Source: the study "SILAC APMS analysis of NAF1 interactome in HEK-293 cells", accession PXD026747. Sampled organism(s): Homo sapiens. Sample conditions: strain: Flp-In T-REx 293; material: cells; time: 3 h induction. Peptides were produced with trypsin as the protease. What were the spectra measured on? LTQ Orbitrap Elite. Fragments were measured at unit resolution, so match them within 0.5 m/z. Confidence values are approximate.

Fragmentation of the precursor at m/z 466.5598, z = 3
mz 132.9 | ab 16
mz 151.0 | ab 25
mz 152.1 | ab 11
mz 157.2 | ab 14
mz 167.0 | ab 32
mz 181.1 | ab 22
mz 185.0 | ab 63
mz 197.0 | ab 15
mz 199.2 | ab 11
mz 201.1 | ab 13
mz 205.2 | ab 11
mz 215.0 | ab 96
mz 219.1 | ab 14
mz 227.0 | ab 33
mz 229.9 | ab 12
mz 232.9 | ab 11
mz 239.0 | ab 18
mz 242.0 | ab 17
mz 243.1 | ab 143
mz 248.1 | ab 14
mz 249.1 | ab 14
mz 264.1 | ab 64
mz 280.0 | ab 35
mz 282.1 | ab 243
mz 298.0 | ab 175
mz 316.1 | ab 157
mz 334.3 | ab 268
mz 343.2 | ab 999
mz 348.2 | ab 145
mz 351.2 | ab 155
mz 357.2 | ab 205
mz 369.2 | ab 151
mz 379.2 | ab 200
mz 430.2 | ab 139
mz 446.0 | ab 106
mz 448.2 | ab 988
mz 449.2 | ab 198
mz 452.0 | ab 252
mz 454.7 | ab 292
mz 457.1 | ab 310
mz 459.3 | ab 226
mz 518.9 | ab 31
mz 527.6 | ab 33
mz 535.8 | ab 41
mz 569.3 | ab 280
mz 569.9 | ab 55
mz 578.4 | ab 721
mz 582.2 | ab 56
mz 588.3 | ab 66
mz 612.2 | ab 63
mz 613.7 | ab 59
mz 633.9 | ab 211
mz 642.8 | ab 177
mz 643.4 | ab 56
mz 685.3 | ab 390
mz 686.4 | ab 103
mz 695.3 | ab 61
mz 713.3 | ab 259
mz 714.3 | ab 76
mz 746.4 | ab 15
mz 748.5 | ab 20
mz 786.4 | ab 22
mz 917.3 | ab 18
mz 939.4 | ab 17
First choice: LETHMTPEMFR(+6.02)
Estimated probability: 0.99
Alternative assignments: n/a
Formula: C54[13C]6H94N16O18S2
Theoretical neutral mass: 1396.6575 Da
Precursor error: +0.1 ppm
Matched intensity: 55%
Backbone bonds with an ion: 8 of 10
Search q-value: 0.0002
Protein match: ATP-dependent RNA helicase A (DHX9, Q08211)
Location: 785-795
Stretches of unproven order: T3-M5
Interpreted peaks: y5++ 343.2; y9++ 578.4; y5 685.3; y9-H2O++ 569.3; y5-H2O++ 334.3; b6 713.3; y3 459.3; y10-H2O++ 633.9; b6++ 357.2; y10++ 642.8; a3 316.1; b6-H2O++ 348.2; b2 243.1; y5 iso1 686.4; a2 215.0; b6 iso1 714.3; y4 588.3; b5 612.2; b6-H2O 695.3; b9++ 535.8; y8-H2O++ 518.9; y6 786.4; y1 181.1; b8 939.4